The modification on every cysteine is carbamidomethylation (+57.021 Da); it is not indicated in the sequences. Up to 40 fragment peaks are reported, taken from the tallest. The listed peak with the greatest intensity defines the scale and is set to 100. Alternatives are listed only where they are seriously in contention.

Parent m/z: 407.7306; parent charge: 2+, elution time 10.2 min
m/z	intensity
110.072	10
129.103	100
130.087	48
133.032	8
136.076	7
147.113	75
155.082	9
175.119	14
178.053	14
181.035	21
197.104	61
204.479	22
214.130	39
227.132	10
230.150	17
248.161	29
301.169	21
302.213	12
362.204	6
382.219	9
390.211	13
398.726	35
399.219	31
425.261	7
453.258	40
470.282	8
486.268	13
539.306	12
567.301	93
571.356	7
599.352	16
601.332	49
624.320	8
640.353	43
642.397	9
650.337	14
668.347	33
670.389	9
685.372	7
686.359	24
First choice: GRPAANTK
Posterior probability: 0.98
Modified residues: none
Formula: C33H59N13O11
Precursor error: +1.2 ppm
Matched intensity: 78%
Backbone bonds with an ion: 5 of 7
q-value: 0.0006
Protein match: Small ribosomal subunit protein eS8 (RPS8, P62241)
Location: 30-37
Observed mass: 813.447 Da
Termini: one end was not made by the enzyme
Residues whose order the peaks leave open: G1-R2, P3-A4
What each peak is:
147.113  y1
248.161  y2
362.204  y3
601.332  y6
301.169  y6^2
214.130  b2
382.219  b4
453.258  b5
227.132  b5^2
567.301  b6
668.347  b7
129.103  y1-H2O
130.087  y1-NH3
230.150  y2-H2O
486.268  y5-H2O
197.104  b2-NH3
650.337  b7-H2O
425.261  a5
539.306  a6
640.353  a7
398.726  precursor-H2O^2
399.219  precursor-NH3^2

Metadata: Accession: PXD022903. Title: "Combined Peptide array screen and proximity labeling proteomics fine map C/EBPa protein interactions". Species of origin: Homo sapiens. The sample: strain: NB4; material: cells; extract: neutravidin pulldown of biotinylated proteins; method: BioID, label-free DDA, Q Exactive HF-X. The proteins had been digested by trypsin. Fragmented by HCD.